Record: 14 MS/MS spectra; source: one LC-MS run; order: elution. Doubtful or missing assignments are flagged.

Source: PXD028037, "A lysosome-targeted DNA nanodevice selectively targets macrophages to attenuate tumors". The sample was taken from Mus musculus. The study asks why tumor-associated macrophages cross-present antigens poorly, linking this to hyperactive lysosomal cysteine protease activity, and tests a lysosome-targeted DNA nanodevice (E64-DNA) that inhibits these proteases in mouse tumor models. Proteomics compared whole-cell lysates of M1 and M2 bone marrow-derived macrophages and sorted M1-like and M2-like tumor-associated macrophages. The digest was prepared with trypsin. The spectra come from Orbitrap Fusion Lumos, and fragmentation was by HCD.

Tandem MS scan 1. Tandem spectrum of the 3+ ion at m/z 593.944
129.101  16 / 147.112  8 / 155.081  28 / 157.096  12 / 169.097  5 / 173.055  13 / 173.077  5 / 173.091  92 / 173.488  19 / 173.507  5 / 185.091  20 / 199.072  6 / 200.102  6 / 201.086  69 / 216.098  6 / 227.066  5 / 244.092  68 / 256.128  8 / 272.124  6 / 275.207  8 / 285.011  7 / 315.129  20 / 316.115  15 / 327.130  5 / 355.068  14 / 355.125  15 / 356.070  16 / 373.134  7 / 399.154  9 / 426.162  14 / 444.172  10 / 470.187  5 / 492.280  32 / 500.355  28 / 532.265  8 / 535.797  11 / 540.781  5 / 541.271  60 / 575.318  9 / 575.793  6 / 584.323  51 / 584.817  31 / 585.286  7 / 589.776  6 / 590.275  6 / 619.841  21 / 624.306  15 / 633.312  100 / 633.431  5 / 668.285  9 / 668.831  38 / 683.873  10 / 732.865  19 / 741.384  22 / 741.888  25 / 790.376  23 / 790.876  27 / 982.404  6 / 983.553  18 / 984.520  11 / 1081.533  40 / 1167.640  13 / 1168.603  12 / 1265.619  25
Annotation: 129.101: y1-H2O, 147.112: y1, 157.096: internal PS-CO, 169.097: internal AP, 173.055: internal DG, 173.091: a2, 185.091: internal PS, 200.102: internal GAA, 201.086: b2, 244.092: internal DGA, 256.128: internal APS, 272.124: internal SPS, 275.207: y2, 315.129: internal DGAA, 316.115: b3, 355.125: b4-H2O, 373.134: b4, 426.162: b5-H2O, 444.172: b5, 492.280: y9-H3PO4++, 500.355: y4, 532.265: y9-H2O++, 535.797: y10-H3PO4++, 541.271: y9++, 584.323: y11-H3PO4++, 619.841: y12-H3PO4++, 624.306: y11-H2O++, 633.312: y11++, 668.831: y12++, 683.873: y14-H3PO4++, 732.865: y14++, 741.384: y15-H3PO4++, 741.888: y15-H3PO4++ isotope, 790.376: y15++, 790.876: y15++ isotope, 983.553: y9-H3PO4, 1081.533: y9, 1167.640: y11-H3PO4, 1265.619: y11
Putative IDs:
  AEDGAAPSPSSET(+79.97)PKKK, probability 0.60
  AEDGAAPSPSS(+79.97)ETPKKK, probability 0.20
  AEDGAAPSPS(+79.97)SETPKKK, probability 0.15
Same sequence; the site is what is uncertain.
Source protein: Myristoylated alanine-rich C-kinase substrate (Marcks, P26645)

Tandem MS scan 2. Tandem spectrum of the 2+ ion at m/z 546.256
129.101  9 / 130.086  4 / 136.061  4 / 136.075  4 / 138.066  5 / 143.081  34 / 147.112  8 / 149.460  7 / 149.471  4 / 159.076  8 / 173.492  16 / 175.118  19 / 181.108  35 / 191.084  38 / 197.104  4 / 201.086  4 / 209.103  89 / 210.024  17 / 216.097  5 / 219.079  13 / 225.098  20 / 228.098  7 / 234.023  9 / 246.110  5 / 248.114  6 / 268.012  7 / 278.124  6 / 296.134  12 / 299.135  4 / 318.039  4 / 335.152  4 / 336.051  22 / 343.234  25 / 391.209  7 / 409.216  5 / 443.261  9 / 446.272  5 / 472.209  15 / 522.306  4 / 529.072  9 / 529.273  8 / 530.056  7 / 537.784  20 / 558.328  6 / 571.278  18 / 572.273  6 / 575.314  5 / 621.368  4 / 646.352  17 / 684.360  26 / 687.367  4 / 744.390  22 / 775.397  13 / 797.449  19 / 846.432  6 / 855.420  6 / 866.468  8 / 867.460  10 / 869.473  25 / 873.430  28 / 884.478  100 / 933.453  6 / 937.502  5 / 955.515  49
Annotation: 129.101: y1-H2O, 130.086: y1-NH3, 147.112: y1, 191.084: a2, 219.079: b2, 343.234: y3, 558.328: y5, 687.367: y6, 744.390: y7, 855.420: y8-H2O, 873.430: y8
Putative IDs:
  SMEGESQPVK, probability 0.99
Residues whose order the peaks leave open: S1-M2, S6-Q7, P8-V9

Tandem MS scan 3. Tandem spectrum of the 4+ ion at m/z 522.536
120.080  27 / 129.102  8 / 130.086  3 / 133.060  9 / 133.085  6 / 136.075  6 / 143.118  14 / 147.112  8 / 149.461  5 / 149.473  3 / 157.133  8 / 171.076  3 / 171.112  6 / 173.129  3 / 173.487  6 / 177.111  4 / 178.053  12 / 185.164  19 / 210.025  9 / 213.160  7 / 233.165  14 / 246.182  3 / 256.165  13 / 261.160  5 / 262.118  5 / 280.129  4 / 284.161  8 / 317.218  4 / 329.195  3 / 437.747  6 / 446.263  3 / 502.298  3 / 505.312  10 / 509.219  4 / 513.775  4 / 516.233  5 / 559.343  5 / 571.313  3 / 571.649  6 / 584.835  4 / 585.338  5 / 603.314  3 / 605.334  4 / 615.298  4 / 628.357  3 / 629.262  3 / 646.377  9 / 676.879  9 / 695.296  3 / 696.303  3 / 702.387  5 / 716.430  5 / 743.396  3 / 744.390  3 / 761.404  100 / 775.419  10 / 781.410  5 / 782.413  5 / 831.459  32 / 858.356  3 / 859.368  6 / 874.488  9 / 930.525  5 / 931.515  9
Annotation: 120.080: imm(F), 129.102: y1-H2O, 130.086: y1-NH3, 147.112: y1, 233.165: a2, 261.160: b2, 437.747: y7++, 571.313: y15+++, 571.649: y15+++ isotope, 584.835: y10-H2O++, 585.338: y10-H2O++ isotope, 646.377: y5, 775.419: y6, 874.488: y7
Putative IDs:
  FLNPQKDGVNVVEEEIKK via the M+1 peak, probability 0.90
Source protein: BMP-2-inducible protein kinase (Bmp2k, Q91Z96) | Residues whose order the peaks leave open: F1-L2, P4-V11, E14-K17

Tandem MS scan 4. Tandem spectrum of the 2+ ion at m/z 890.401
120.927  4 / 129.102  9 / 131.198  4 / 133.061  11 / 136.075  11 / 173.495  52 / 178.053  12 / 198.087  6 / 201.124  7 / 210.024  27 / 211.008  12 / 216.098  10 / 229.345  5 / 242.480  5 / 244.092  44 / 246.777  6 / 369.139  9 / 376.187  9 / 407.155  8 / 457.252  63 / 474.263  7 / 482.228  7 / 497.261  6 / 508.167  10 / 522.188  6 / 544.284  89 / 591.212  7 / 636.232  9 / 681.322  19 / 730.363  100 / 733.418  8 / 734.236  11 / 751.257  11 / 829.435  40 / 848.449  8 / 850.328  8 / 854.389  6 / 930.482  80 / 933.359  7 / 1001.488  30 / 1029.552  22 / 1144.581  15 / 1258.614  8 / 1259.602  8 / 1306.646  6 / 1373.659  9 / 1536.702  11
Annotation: 136.075: imm(Y), 201.124: internal VT, 216.098: a2, 244.092: b2, 407.155: b3, 457.252: y4, 508.167: internal YDND, 522.188: b4, 544.284: y5, 636.232: b5, 730.363: y6, 734.236: b6-NH3, 751.257: b6, 829.435: y7, 850.328: b7, 930.482: y8, 933.359: b8-H2O, 1029.552: y9, 1144.581: y10, 1258.614: y11, 1373.659: y12, 1536.702: y13
Putative IDs:
  N(+0.98)QYDNDVTVWSPQGR, probability 0.95
Source protein: Proteasome subunit alpha type-1 (Psma1, Q9R1P4) | Residues whose order the peaks leave open: N1-Q2, P12-R15

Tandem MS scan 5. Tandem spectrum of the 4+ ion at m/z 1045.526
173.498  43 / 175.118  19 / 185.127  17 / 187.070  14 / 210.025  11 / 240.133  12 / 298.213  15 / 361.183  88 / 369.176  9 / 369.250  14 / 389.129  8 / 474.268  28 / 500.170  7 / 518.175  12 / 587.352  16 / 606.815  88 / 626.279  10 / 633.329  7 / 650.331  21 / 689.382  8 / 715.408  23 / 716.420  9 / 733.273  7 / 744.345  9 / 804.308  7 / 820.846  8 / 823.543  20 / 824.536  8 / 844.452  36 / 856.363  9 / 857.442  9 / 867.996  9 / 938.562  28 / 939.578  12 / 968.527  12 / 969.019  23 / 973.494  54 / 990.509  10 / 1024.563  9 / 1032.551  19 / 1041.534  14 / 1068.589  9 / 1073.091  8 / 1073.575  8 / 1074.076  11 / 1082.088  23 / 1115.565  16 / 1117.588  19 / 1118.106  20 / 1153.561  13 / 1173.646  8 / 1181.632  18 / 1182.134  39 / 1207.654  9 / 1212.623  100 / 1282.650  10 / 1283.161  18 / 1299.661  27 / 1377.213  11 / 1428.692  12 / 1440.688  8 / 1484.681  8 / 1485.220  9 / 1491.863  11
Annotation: 175.118: y1, 185.127: b2, 187.070: internal GE, 240.133: internal PAA, 298.213: b3, 361.183: y3, 369.176: internal VDGP, 369.250: b4, 389.129: internal SDGE, 474.268: y4, 587.352: y5, 606.815: y11++, 626.279: internal PAAEEQ, 650.331: y12++, 689.382: b14++, 715.408: y6, 823.543: b8, 844.452: y7, 938.562: b9, 968.527: b19++, 973.494: y8, 1032.551: b20++, 1073.091: b21-H2O++, 1073.575: b21-NH3++, 1074.076: b21-NH3++ isotope, 1082.088: b21++, 1115.565: y10, 1181.632: b23++, 1182.134: b23++ isotope, 1207.654: b12, 1212.623: y11, 1282.650: b25++, 1283.161: b25++ isotope, 1299.661: y12, 1428.692: y13
Putative IDs:
  IALALNKVDGPDVALKDSDQVAQSDGEESPAAEEQLLGER via the M+1 peak, probability 0.99
Source protein: Protein transport protein Sec31A (Sec31a, Q3UPL0) | Residues whose order the peaks leave open: I1-A2, L5-V8, G10-D12, V13-A14, L15-D19, A22-Q23, S24-D25, G26-E27, G38-E39

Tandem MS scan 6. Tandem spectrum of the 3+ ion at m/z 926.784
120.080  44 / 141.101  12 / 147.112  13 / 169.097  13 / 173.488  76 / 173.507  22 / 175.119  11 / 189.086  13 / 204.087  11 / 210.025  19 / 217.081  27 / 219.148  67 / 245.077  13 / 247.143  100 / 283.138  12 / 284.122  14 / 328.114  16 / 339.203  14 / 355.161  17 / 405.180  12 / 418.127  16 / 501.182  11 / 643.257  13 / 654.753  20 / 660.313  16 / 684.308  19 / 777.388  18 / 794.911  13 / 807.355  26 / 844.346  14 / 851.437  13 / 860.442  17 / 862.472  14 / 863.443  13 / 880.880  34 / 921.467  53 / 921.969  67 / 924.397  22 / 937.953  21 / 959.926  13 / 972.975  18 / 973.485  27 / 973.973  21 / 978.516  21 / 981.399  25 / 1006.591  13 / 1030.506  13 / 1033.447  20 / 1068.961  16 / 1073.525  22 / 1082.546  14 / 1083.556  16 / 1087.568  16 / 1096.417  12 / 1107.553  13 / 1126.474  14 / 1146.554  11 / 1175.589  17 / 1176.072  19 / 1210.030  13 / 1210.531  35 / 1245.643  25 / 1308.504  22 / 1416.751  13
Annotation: 120.080: imm(F), 175.119: y1, 189.086: a2, 217.081: b2, 860.442: y7, 921.467: y17++, 921.969: y17++ isotope, 1033.447: b9, 1087.568: y9, 1245.643: y11
Putative IDs:
  SESDFEQLPDDVAVSANIADIEEKR via the M+1 peak, probability 0.60

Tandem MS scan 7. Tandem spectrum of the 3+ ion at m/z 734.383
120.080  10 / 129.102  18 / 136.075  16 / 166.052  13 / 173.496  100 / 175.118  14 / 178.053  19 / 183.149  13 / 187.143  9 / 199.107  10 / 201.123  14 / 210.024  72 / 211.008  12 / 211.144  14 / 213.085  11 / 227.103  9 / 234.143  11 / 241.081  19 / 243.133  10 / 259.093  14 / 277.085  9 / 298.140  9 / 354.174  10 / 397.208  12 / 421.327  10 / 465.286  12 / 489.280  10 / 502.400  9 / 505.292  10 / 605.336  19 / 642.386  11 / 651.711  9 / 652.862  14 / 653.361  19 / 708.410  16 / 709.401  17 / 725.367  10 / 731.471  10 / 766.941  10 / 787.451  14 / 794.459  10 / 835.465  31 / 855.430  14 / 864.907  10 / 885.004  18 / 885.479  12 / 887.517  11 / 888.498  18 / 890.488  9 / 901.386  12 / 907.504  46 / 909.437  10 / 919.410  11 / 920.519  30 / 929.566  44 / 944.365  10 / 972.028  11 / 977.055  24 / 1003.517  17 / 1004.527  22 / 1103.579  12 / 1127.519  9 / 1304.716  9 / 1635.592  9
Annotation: no assignments
Putative IDs: unidentified

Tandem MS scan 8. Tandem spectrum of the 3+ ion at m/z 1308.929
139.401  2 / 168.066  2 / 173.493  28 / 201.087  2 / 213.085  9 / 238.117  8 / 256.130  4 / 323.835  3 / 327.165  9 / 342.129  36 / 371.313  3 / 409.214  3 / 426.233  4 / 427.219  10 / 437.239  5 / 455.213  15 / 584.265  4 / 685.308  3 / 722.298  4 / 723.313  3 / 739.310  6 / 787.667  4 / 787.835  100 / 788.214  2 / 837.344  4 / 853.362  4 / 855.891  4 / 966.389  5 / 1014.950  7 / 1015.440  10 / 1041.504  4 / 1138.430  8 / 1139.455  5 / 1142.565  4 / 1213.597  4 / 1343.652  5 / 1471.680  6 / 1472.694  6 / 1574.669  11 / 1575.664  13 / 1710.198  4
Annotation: 201.087: internal AE, 213.085: internal PD, 238.117: internal PSA-H2O, 256.130: internal PSA, 327.165: internal PSAA, 342.129: internal PDE, 426.233: internal PSAAV, 437.239: internal EIPP, 455.213: internal PDEI, 739.310: y13++, 787.835: y14++, 837.344: y7, 966.389: y8, 1014.950: y18++, 1041.504: b10, 1138.430: y10, 1142.565: b11, 1213.597: b12, 1471.680: b14, 1472.694: b14 isotope, 1574.669: y14, 1575.664: y14 isotope
Putative IDs:
  LGLGIDEDEVTAEEPSAAVPDEIPPLEGDEDASRMEE, probability 0.90
Source protein: Heat shock protein HSP 90-beta (Hsp90ab1, P11499) | Residues whose order the peaks leave open: L1-V10, P15-V19, P20-I23, P25-E27, G28-D29, D31-E37

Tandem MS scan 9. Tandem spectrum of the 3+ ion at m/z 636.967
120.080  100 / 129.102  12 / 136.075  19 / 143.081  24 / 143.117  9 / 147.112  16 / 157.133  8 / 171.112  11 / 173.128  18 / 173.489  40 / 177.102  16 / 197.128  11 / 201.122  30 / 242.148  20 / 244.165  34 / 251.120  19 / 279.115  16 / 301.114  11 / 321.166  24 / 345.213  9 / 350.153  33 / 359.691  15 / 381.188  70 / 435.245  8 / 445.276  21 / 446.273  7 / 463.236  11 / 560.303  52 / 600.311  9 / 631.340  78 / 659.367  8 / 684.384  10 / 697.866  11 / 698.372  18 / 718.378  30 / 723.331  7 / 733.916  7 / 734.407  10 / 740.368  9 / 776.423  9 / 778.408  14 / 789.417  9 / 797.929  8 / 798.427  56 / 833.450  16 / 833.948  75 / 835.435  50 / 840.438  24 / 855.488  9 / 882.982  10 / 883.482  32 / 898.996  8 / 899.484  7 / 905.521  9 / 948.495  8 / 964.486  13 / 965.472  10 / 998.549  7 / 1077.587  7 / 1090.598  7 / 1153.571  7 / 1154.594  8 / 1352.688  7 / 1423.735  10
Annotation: 120.080: imm(F), 129.102: y1-H2O, 136.075: imm(Y), 147.112: y1, 242.148: internal QI, 251.120: a2, 279.115: b2, 301.114: internal N(+0.98)GQ, 350.153: b3, 435.245: a4, 445.276: y4, 463.236: b4, 560.303: y5, 631.340: y6, 778.408: y7, 835.435: y8
Putative IDs:
  MFAIYDGFEGFAN(+0.98)GQIK, probability 0.99
Source protein: ATP-dependent 6-phosphofructokinase, platelet type (Pfkp, Q9WUA3) | Residues whose order the peaks leave open: M1-F2, Y5-E9, G14-I16

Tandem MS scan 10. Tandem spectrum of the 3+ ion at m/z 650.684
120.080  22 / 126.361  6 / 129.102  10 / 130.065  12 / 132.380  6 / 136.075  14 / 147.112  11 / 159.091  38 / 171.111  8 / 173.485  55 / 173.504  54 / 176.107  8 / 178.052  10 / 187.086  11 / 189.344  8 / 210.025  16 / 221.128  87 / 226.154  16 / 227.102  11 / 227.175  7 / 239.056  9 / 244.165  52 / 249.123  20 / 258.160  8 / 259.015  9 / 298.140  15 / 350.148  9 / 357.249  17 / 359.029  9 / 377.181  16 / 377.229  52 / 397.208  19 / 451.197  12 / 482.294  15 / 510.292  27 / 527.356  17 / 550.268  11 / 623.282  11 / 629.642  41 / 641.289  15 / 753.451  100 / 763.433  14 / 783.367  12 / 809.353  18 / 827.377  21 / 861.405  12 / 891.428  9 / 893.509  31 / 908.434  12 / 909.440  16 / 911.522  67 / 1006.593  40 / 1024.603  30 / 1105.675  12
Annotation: 120.080: imm(F), 129.102: y1-H2O, 136.075: imm(Y), 147.112: y1, 159.091: imm(W), 221.128: a2, 226.154: y2-H2O, 227.102: internal PQ(+0.98), 244.165: y2, 249.123: b2, 298.140: internal PQ(+0.98)A, 350.148: internal YW, 357.249: y3, 377.181: b3, 377.229: y7++, 397.208: internal PQ(+0.98)AV, 451.197: internal TYW, 510.292: internal PQ(+0.98)AVL, 527.356: y5, 550.268: internal TYWV, 623.282: b5-H2O, 641.289: b5, 753.451: y7, 809.353: b6-H2O, 827.377: b6, 893.509: y9-H2O, 908.434: b7-H2O, 911.522: y9, 1006.593: y10-H2O, 1024.603: y10, 1105.675: y11-H2O
Putative IDs:
  TFQTYWVLGTPQ(+0.98)AVLPK, probability 0.95
Source protein: 5'-3' exonuclease PLD4 (Pld4, Q8BG07) | Residues whose order the peaks leave open: T1-F2, T4-Y5, G9-T10, P11-Q12, A13-V14

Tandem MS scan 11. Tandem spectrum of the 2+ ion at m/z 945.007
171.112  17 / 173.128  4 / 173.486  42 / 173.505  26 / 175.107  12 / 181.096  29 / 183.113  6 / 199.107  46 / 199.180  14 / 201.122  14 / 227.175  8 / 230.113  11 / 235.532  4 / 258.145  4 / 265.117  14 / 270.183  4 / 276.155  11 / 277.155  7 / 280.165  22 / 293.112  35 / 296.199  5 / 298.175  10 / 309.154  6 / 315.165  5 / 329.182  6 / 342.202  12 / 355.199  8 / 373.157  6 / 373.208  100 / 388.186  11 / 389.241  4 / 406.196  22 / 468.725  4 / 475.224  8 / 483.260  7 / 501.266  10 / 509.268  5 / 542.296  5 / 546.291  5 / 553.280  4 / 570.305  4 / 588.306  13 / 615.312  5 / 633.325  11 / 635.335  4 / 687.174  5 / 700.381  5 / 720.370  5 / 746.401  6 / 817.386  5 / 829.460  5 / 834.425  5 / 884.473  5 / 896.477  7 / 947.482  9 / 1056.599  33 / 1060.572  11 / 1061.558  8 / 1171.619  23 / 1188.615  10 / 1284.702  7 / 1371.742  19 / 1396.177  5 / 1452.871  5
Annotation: 175.107: y2, 199.180: a2, 227.175: b2, 258.145: y3-H2O, 276.155: y3, 280.165: internal PTV-H2O, 298.175: internal PTV, 315.165: internal LSN, 329.182: internal QVT, 342.202: b3, 355.199: y4-H2O, 373.208: y4, 483.260: y5-H2O, 501.266: y5, 546.291: b5, 615.312: b6-H2O, 633.325: b6, 746.401: b7, 947.482: b9, 1060.572: b10, 1188.615: b11
Putative IDs:
  LLDFGSLSNLQVTQPTVG, probability 0.99
Source protein: Small ribosomal subunit protein eS17 (Rps17, P63276) | Residues whose order the peaks leave open: F4-G5, S8-N9, V12-T13, V17-G18

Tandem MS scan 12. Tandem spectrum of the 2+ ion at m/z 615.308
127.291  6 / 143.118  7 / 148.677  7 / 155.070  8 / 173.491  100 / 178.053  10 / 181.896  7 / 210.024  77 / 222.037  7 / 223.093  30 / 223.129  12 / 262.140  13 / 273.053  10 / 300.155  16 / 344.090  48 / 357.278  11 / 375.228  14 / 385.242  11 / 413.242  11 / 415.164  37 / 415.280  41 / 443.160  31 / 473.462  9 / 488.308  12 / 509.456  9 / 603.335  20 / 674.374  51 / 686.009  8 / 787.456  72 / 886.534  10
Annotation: 262.140: y2, 273.053: b2, 300.155: internal EAV, 344.090: b3, 375.228: y3, 413.242: internal EAVI, 415.164: a4, 443.160: b4, 488.308: y4, 603.335: y5, 674.374: y6, 787.456: y7, 886.534: y8
Putative IDs:
  C(+39.99)EAVIADILDK, probability 0.75

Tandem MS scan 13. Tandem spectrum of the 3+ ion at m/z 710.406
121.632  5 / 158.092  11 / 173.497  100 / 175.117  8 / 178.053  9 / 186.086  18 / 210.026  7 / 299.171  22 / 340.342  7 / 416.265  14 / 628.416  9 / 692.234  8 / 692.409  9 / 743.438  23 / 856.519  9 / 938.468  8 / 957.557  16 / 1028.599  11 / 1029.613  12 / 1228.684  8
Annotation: 158.092: a2, 175.117: y1, 186.086: b2, 299.171: b3, 416.265: y3, 628.416: y5, 743.438: y6, 856.519: y7, 957.557: y8, 1028.599: y9
Putative IDs:
  NAIATTTALATAATLDVLIQR via the M+1 peak, probability 0.90
Source protein: Polyamine deacetylase HDAC10 (Hdac10, Q6P3E7) | Residues whose order the peaks leave open: N1-A2, A4-A12, V17-L18, I19-Q20

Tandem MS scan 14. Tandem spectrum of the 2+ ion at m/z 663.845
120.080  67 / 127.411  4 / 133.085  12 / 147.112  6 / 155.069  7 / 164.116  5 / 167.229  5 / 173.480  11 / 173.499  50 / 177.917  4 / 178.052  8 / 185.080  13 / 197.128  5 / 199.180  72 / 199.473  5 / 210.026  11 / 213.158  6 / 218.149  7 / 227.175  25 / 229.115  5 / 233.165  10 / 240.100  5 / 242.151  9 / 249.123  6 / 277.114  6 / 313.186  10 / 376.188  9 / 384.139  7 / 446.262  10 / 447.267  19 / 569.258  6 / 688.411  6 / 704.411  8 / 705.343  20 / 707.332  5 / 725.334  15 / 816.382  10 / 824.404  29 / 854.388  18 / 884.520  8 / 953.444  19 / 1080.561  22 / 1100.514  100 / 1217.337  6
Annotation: 120.080: imm(F), 199.180: a2, 213.158: internal LV, 227.175: b2, 376.188: internal FEV, 384.139: y3, 725.334: y6, 824.404: y7, 953.444: y8, 1080.561: b9, 1100.514: y9
Putative IDs:
  LIFEVELVDID + a sodium ion in place of a proton (+21.982 Da) (site open), probability 0.90
Source protein: Peptidyl-prolyl cis-trans isomerase FKBP3 (Fkbp3, Q62446)